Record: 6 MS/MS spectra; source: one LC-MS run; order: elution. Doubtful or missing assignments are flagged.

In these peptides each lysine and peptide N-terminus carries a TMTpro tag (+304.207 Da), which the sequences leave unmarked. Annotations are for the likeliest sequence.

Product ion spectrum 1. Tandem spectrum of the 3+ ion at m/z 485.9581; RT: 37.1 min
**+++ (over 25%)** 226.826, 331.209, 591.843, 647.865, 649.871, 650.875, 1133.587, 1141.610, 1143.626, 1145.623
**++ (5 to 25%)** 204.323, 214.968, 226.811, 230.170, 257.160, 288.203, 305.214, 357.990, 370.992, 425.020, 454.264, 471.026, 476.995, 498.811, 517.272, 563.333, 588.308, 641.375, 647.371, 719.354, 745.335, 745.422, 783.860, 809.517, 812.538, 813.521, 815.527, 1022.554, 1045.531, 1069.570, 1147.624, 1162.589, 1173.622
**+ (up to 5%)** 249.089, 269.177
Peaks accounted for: 331.209 = y3; 517.272 = y5; 588.308 = y6; 719.354 = y7; 498.811 = b4 2+; 563.333 = b5 2+; 591.843 = b6 2+; 641.375 = b7 2+; 257.160 = y2-NH3; 305.214 = whole tag
Sequence: KMAGEGVR (highly likely, 90%)

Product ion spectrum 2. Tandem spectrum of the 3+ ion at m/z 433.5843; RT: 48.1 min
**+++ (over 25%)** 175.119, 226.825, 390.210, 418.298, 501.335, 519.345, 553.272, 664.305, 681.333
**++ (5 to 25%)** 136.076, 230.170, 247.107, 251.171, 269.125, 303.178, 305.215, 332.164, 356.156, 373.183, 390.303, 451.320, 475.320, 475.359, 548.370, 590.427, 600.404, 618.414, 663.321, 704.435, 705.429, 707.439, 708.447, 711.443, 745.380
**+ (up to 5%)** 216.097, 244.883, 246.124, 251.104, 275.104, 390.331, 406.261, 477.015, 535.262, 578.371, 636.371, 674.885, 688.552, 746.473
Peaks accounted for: 175.119 = y1; 303.178 = y2; 390.210 = y3; 553.272 = y4; 681.333 = y5; 418.298 = b1; 519.345 = b2; 618.414 = b3; 746.473 = b4; 373.183 = y3-NH3; 535.262 = y4-H2O; 663.321 = y5-H2O; 664.305 = y5-NH3; 332.164 = y5-H2O 2+; 501.335 = b2-H2O; 600.404 = b3-H2O; 390.303 = a1; 216.097 = internal SQ; 251.104 = internal YS; 136.076 = immonium Y; 305.215 = whole tag
Sequence: ITVQYSQR (almost certain, 99%)

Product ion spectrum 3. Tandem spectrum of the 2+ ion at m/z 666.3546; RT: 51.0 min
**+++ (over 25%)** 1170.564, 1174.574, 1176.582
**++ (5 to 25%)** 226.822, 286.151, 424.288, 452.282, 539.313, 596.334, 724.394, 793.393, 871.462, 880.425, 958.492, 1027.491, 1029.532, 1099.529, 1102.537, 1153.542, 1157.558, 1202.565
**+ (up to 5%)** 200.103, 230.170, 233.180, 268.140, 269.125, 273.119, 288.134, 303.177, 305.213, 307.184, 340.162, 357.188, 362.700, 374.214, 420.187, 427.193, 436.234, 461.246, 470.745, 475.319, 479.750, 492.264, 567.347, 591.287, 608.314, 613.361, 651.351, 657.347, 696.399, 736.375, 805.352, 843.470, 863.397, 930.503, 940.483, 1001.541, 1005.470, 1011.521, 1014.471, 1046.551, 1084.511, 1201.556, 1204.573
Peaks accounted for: 303.177 = y2; 374.214 = y3; 461.246 = y4; 608.314 = y5; 736.375 = y6; 793.393 = y7; 880.425 = y8; 452.282 = b1; 539.313 = b2; 596.334 = b3; 724.394 = b4; 871.462 = b5; 958.492 = b6; 1029.532 = b7; 286.151 = y2-NH3; 357.188 = y3-NH3; 591.287 = y5-NH3; 863.397 = y8-NH3; 940.483 = b6-H2O; 1011.521 = b7-H2O; 424.288 = a1; 696.399 = a4; 843.470 = a5; 930.503 = a6; 1001.541 = a7; 657.347 = precursor-H2O 2+; 273.119 = internal SGQ; 420.187 = internal SGQF; 305.213 = whole tag
Sequence: FSGQFSAQR (almost certain, 99%)

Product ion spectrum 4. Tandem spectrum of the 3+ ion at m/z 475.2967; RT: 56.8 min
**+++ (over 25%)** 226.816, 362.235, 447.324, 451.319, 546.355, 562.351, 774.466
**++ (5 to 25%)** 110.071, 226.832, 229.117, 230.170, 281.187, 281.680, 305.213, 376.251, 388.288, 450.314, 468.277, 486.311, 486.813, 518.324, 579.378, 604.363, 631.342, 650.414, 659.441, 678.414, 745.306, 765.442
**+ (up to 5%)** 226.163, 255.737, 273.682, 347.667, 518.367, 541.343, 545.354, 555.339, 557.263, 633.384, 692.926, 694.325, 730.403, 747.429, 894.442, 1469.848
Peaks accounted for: 451.319 = y1; 226.163 = y1 2+; 579.378 = y2; 650.414 = y3; 765.442 = y4; 362.235 = b1; 546.355 = b3; 659.441 = b4; 774.466 = b5; 562.351 = y2-NH3; 281.680 = y2-NH3 2+; 633.384 = y3-NH3; 747.429 = y4-H2O; 447.324 = a2; 229.117 = internal LD; 305.213 = whole tag
Sequence: GIALDAQK (almost certain, 99%)

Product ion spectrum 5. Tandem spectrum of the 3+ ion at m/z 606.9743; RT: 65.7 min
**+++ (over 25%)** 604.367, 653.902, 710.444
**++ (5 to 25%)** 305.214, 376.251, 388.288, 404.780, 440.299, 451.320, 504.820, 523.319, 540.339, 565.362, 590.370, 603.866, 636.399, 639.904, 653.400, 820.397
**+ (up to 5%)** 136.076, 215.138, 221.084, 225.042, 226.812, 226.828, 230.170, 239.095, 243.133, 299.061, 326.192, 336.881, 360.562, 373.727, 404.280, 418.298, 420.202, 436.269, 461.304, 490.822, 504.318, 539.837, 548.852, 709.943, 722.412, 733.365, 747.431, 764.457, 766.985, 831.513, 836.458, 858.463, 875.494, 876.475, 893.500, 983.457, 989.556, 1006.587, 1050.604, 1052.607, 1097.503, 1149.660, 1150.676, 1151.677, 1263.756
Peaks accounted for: 420.202 = y3; 733.365 = y6; 820.397 = y7; 983.457 = y8; 1097.503 = y9; 376.251 = b1; 523.319 = b2; 722.412 = b4; 836.458 = b5; 136.076 = immonium Y; 305.214 = whole tag
Sequence: AFQANYSALEMNR (about even, 45%); AFQANYSAIEMNR (about even, 45%)
Looks chimeric with: AKAEAQVIIEQANK (4+, m/z 607.12): 451.320 = y1; 565.362 = y2; 636.399 = y3; 764.457 = y4; 893.500 = y5; 1006.587 = y6

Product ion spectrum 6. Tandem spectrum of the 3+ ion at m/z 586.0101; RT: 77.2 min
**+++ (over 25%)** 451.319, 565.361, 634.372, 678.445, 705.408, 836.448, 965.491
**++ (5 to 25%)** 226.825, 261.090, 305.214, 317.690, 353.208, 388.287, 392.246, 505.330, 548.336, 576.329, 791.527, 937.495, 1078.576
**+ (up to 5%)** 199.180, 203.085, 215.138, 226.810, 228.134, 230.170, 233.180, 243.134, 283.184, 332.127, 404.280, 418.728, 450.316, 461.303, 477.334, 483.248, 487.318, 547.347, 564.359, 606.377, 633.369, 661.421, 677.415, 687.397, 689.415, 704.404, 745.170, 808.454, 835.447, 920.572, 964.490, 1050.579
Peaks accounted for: 451.319 = y1; 565.361 = y2; 283.184 = y2 2+; 678.445 = y3; 791.527 = y4; 920.572 = y5; 392.246 = b1; 505.330 = b2; 634.372 = b3; 705.408 = b4; 836.448 = b5; 965.491 = b6; 1078.576 = b7; 547.347 = y2-H2O; 548.336 = y2-NH3; 661.421 = y3-NH3; 487.318 = b2-H2O; 687.397 = b4-H2O; 477.334 = a2; 606.377 = a3; 677.415 = a4; 808.454 = a5; 937.495 = a6; 1050.579 = a7; 203.085 = internal AM; 215.138 = internal IE-CO; 228.134 = internal IN; 243.134 = internal IE; 261.090 = internal ME; 332.127 = internal EAM; 305.214 = whole tag
Sequence: SIEAMELINK (almost certain, 99%)

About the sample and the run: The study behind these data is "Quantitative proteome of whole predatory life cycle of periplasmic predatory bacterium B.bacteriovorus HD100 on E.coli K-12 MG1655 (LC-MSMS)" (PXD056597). The biological material was derived from Bdellovibrio bacteriovorus HD100. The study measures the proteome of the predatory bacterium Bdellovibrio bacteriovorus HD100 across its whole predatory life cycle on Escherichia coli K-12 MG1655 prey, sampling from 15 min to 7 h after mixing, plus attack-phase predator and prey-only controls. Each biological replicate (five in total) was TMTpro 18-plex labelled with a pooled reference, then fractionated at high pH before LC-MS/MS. The sample: strain: HD100 and K-12 MG1655; material: cell pellet; genotype: wild type; medium: Ca/HEPES buffer. Enzyme: trypsin. Run on Orbitrap Fusion Lumos.